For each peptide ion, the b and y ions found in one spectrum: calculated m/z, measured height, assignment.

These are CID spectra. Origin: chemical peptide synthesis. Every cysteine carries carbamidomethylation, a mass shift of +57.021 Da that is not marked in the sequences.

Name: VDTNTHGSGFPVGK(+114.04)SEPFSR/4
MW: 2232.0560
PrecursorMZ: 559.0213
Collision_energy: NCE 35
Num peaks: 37
215.103 50 b2
253.640 30 y4^2+
406.680 50 b8^2+
409.219 10 y3
430.193 10 b4
455.570 10 y11^3+
474.577 10 y12^3+
482.746 40 y7^2+
504.579 20 b14^3+
506.272 190 y4
508.725 80 b10^2+
511.257 120 y8^2+
522.595 20 y14^3+
531.241 30 b5
533.590 30 b15^3+
568.281 10 y15^3+
576.604 20 b16^3+
601.964 40 y16^3+
606.786 20 b12^2+
609.317 210 y10^2+
635.315 70 y5
639.978 40 y17^3+
657.978 10 b18^3+
668.300 130 b6
673.661 999 y18^3+
682.852 10 y11^2+
686.989 10 b19^3+
711.362 20 y12^2+
712.003 699 y19^3+
722.347 120 y6
754.878 20 y13^2+
756.365 10 b14^2+
783.389 40 y14^2+
812.353 10 b8
864.403 10 b16^2+
1016.443 20 b10
1021.506 10 y8

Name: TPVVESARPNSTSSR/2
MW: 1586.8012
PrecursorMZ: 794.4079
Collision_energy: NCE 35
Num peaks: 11
298.176 67 b3
450.231 67 y4
526.287 67 b5
531.768 333 y10^2+
537.263 200 y5
620.320 67 b12^2+
651.306 67 y6
743.884 133 y14^2+
748.358 999 y7
840.457 200 b8
1062.529 67 y10

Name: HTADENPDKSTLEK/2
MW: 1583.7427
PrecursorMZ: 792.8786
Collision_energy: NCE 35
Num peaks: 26
239.114 166 b2
276.155 111 y2
310.151 111 b3
389.239 166 y3
425.178 389 b4
490.287 166 y4
554.221 333 b5
577.319 389 y5
638.307 111 y11^2+
668.263 555 b6
673.825 222 y12^2+
705.414 999 y6
719.826 555 b13^2+
724.349 888 y13^2+
765.316 222 b7
880.343 777 b8
917.494 666 y8
1008.438 166 b9
1031.537 555 y9
1160.579 666 y10
1196.518 111 b11
1275.606 166 y11
1309.602 222 b12
1346.643 888 y12
1438.645 222 b13
1447.691 55 y13

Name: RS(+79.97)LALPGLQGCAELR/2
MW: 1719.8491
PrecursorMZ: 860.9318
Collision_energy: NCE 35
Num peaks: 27
288.203 80 y2
324.107 30 b2
488.283 10 y4
508.228 110 b4
508.768 20 b9^2+
617.294 10 b11^2+
621.312 430 b5
648.313 20 y5
699.382 20 y13^2+
705.335 90 y6
717.334 20 b13^2+
718.365 20 b6
773.876 30 b14^2+
775.386 40 b7
782.881 20 y14^2+
833.393 120 y7
888.470 30 b8
946.477 20 y8
1003.499 20 y9
1016.529 50 b9
1100.552 999 y10
1213.636 160 y11
1233.581 10 b11
1284.673 60 y12
1397.757 60 y13
1433.661 40 b13
1546.745 20 b14

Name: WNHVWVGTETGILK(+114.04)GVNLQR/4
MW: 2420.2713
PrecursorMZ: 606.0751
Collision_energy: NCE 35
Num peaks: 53
175.119 20 y1
265.656 30 y4^2+
269.132 10 b4^2+
301.130 30 b2
303.178 100 y2
315.190 30 y5^2+
343.701 50 y6^2+
347.877 20 y8^3+
362.172 140 b5^2+
385.572 20 y9^3+
411.706 220 b6^2+
416.262 130 y3
438.188 100 b3
440.217 90 b7^2+
464.770 370 y7^2+
490.741 90 b8^2+
514.958 120 y13^3+
521.312 509 y8^2+
530.305 589 y4
533.965 120 y14^3+
537.257 130 b4
555.262 170 b9^2+
566.988 170 y15^3+
577.854 180 y9^2+
579.302 180 b14^3+
629.373 130 y5
631.332 70 b16^3+
634.296 60 b11^2+
656.888 999 y11^2+
662.037 20 y17^3+
669.346 40 b17^3+
686.394 430 y6
690.838 160 b12^2+
707.724 70 y18^3+
721.410 240 y12^2+
723.336 170 b5
745.738 70 y19^3+
747.380 170 b13^2+
749.727 40 b19^3+
771.934 180 y13^2+
800.444 490 y14^2+
822.405 230 b6
849.979 70 y15^2+
868.449 130 b14^2+
879.426 60 b7
896.960 120 b15^2+
928.532 50 y7
943.018 10 y16^2+
946.494 40 b16^2+
980.474 30 b8
1003.516 20 b17^2+
1041.616 10 y8
1109.516 20 b9

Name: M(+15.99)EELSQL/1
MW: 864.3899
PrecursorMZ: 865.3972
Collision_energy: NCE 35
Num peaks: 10
260.160 10 y2
277.085 90 b2
347.193 30 y3
406.128 360 b3
460.277 70 y4
519.212 609 b4
589.319 140 y5
606.244 480 b5
718.362 20 y6
734.303 999 b6

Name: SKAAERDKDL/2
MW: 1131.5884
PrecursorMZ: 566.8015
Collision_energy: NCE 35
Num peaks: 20
216.134 180 b2
244.129 20 b5^2+
247.129 20 y2
287.171 80 b3
358.208 50 b4
375.224 200 y3
379.693 10 b7^2+
443.741 679 b8^2+
459.238 160 y8^2+
487.251 80 b5
490.251 30 y4
501.254 999 b9^2+
523.285 100 y9^2+
643.352 70 b6
646.352 160 y5
758.379 340 b7
775.394 140 y6
846.432 300 y7
886.474 70 b8
917.469 809 y8

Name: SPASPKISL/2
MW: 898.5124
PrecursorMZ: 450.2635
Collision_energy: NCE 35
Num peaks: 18
132.102 40 y1
185.092 270 b2
219.134 200 y2
256.129 260 b3
279.186 130 y5^2+
332.218 30 y3
341.200 20 b7^2+
343.161 400 b4
358.221 40 y7^2+
384.716 130 b8^2+
406.747 649 y8^2+
460.313 30 y4
557.366 999 y5
568.309 60 b6
644.398 529 y6
681.393 310 b7
715.435 579 y7
768.425 280 b8

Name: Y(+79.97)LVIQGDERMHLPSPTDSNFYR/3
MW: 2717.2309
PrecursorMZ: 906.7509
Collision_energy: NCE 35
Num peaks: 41
357.121 160 b2
451.704 10 y7^2+
456.189 190 b3
485.251 50 y3
500.230 110 y8^2+
543.746 20 y9^2+
569.273 90 b4
577.766 10 b9^2+
592.273 170 y10^2+
599.294 30 y4
648.815 90 y11^2+
686.326 260 y5
697.332 30 b5
711.815 460 b11^2+
717.344 50 y12^2+
754.354 400 b6
768.357 639 b12^2+
782.864 70 y13^2+
801.353 100 y6
816.884 90 b13^2+
860.915 150 y14^2+
869.380 70 b7
925.436 200 y15^2+
982.950 70 y16^2+
998.423 40 b8
999.453 200 y8
1011.460 440 y17^2+
1016.964 180 b17^2+
1060.480 20 b18^2+
1075.490 320 y18^2+
1086.485 70 y9
1132.032 260 y19^2+
1154.524 40 b9
1181.566 70 y20^2+
1183.538 999 y10
1238.108 20 y21^2+
1272.567 30 b21^2+
1285.565 90 b10
1296.622 90 y11
1422.624 50 b11
1535.708 80 b12

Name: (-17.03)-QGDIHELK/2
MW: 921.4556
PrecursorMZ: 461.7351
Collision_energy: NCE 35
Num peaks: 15
147.113 110 y1
260.197 500 y2
263.653 60 y4^2+
267.619 10 b5^2+
284.088 30 b3
320.195 460 y5^2+
377.708 40 y6^2+
389.239 320 y3
397.172 20 b4
406.219 10 y7^2+
526.298 759 y4
534.231 410 b5
639.382 40 y5
663.273 999 b6
776.357 420 b7

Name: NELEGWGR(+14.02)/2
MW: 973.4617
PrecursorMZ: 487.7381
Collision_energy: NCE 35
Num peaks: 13
189.135 40 y1
244.093 549 b2
245.132 50 y4^2+
246.156 210 y2
357.177 609 b3
366.195 20 y6^2+
430.717 70 y7^2+
432.235 110 y3
543.241 40 b5
618.299 819 y5
729.320 90 b6
731.383 999 y6
786.342 10 b7

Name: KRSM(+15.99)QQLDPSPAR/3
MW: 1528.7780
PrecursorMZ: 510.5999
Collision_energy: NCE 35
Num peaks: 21
175.119 20 y1
264.150 80 y5^2+
285.203 20 b2
324.168 20 b5^2+
343.209 60 y3
372.235 10 b3
388.198 40 b6^2+
430.241 30 y4
442.235 10 y8^2+
444.740 150 b7^2+
502.253 350 b8^2+
519.271 20 b4
527.294 999 y5
594.296 30 b10^2+
623.298 10 y11^2+
642.321 170 y6
647.329 30 b5
678.340 50 b12^2+
701.349 170 y12^2+
755.405 60 y7
1003.499 30 b8